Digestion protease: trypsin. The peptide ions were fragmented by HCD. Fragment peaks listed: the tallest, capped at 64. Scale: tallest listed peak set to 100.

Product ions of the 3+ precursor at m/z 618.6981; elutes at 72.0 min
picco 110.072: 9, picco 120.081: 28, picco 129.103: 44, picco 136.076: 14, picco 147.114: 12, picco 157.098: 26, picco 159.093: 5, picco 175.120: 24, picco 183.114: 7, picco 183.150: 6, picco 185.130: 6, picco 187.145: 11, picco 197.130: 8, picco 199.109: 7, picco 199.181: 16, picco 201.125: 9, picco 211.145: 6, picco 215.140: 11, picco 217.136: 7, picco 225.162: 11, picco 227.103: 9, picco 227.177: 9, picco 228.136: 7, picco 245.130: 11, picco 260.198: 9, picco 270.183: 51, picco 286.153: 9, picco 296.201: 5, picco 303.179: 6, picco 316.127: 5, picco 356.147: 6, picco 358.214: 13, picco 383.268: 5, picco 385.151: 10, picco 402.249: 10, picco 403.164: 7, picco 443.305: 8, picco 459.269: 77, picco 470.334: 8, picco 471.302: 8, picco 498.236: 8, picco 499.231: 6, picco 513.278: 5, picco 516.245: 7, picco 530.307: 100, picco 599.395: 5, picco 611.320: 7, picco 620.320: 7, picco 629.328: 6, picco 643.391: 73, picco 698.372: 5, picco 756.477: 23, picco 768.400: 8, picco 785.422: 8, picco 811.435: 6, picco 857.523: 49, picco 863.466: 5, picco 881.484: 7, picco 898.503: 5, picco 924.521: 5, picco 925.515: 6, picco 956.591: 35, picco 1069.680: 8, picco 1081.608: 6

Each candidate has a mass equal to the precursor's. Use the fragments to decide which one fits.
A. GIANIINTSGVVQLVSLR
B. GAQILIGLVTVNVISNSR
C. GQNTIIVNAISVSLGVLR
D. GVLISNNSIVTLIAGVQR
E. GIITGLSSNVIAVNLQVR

Option D: GVLISNNSIVTLIAGVQR.

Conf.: confident, 99%
Interpreted peaks:
m/z 129.103: a_2
m/z 157.098: b_2
m/z 175.120: y_1
m/z 183.114: internal IS-H2O
m/z 185.130: internal IA
m/z 187.145: internal TL-CO
m/z 197.130: internal TL-H2O
m/z 199.181: internal LI-CO
m/z 201.125: internal IS
m/z 215.140: internal TL
m/z 227.177: internal LI
m/z 228.136: internal VQ
m/z 270.183: b_3
m/z 286.153: y_2-NH3
m/z 303.179: y_2
m/z 316.127: internal SNN
m/z 383.268: b_4
m/z 402.249: y_3
m/z 459.269: y_4
m/z 513.278: y_5-NH3
m/z 530.307: y_5
m/z 643.391: y_6
m/z 756.477: y_7
m/z 768.400: b_8-NH3
m/z 785.422: b_8
m/z 857.523: y_8
m/z 881.484: b_9-NH3
m/z 898.503: b_9
m/z 956.591: y_9
m/z 1069.680: y_10